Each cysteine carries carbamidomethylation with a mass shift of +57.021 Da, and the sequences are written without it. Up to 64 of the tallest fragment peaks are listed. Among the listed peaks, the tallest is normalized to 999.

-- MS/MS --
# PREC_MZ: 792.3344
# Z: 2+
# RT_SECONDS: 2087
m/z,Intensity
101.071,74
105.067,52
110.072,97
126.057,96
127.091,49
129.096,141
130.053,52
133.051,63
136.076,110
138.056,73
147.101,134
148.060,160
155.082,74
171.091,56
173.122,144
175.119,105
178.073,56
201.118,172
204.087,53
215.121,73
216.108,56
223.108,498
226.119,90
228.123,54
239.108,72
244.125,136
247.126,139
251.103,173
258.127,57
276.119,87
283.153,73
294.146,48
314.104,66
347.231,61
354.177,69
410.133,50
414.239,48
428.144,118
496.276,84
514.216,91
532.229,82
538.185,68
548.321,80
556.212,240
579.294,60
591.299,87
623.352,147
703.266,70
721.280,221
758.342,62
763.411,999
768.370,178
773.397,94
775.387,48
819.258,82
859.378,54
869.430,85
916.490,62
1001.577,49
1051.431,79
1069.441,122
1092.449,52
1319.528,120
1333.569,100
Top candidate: SYSCQVTHEGSTVE 0.85
PTMs: only the fixed ones; Chemical formula: C64H98N18O27S; Bonds covered: 5 of 13; Neutral mass: 1582.654 Da; Cleavage: one end was not made by the enzyme; Order taken from the database: S1-Y2, S3-V6, T7-E9, G10-T12
Ion assignments:
  148.060 y1+
  247.126 y2+
  859.378 y8+
  1333.569 y12+
  251.103 b2+
  1092.449 b9+
  1319.528 b12-H2O+
  223.108 a2+
  101.071 Imm-Q
  110.072 Imm-H
  136.076 Imm-Y

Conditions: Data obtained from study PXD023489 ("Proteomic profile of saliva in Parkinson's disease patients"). Sample organism: Homo sapiens. The sample: material: saliva. The digesting enzyme was trypsin. Instrument = Q Exactive.